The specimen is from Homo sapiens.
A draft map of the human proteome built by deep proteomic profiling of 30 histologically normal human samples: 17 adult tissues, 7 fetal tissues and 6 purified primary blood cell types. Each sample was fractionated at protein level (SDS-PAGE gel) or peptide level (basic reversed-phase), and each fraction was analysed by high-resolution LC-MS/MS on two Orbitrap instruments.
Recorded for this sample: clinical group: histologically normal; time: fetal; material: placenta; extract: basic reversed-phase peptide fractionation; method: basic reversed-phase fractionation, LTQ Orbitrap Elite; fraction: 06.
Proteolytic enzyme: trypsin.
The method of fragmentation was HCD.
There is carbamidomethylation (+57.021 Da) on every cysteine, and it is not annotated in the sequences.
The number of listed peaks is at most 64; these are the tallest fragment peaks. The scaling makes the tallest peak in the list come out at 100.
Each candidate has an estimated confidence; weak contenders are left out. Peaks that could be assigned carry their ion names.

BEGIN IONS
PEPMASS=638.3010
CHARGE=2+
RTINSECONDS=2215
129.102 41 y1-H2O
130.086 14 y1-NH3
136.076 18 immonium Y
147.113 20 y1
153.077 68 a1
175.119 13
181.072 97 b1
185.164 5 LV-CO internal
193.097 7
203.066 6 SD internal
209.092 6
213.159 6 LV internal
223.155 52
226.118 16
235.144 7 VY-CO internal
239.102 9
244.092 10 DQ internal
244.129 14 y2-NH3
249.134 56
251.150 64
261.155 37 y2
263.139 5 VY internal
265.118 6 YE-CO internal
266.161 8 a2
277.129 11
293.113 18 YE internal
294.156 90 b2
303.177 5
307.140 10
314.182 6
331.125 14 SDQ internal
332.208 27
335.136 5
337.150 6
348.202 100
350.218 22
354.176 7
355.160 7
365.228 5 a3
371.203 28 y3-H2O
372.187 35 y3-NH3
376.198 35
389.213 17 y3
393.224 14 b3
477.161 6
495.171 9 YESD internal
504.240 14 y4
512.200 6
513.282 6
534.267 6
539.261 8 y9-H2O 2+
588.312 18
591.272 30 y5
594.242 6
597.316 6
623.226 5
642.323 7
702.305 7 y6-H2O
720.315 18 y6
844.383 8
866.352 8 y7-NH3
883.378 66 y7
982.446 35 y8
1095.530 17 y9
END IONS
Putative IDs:
1. (+43.01)-HLVYESDQNK | 0.99
Molecular formula: C54H82N16O20
Theoretical neutral mass: 1274.5891 Da
Precursor mass error: -1.3 ppm
Explained intensity: 60%
Protein match: Calumenin (CALU, O43852)
Residues: 272-281